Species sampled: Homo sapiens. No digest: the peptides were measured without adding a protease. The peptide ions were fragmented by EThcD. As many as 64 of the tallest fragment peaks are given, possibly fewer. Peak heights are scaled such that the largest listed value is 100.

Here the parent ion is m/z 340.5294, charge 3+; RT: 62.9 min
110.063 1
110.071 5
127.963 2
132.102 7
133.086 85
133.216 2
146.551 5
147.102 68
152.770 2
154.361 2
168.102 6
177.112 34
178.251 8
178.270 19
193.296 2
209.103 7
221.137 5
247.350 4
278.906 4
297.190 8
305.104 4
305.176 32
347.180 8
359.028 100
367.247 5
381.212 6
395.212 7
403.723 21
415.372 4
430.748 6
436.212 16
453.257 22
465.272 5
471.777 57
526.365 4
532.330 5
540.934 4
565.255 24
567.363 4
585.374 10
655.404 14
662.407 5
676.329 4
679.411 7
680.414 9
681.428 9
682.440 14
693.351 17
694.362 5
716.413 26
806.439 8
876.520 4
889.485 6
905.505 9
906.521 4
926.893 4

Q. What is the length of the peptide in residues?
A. The peptide has 8 residues.

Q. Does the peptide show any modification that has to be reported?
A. None to report.

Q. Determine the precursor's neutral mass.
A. The calculation (m/z − 1.00728) × 3 returns 1018.566 Da.

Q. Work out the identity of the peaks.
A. 132.102 [y1 +L]; 585.374 [z5]; 716.413 [z6 +M]; 676.329 [b5]; 395.212 [b6++ +I]; 305.176 [c2 +MR]; 436.212 [c3 +M]; 565.255 [c4 +E]; 693.351 [c5 +K]; 347.180 [c5++]; 806.439 [c6 +I]; 403.723 [c6++]; 905.505 [c7 +V]; 453.257 [c7++]

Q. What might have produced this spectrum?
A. MRMEKIVL
Match probability: 99%

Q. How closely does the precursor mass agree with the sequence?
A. The error is -0.4 ppm relative to the theoretical m/z of 340.5295.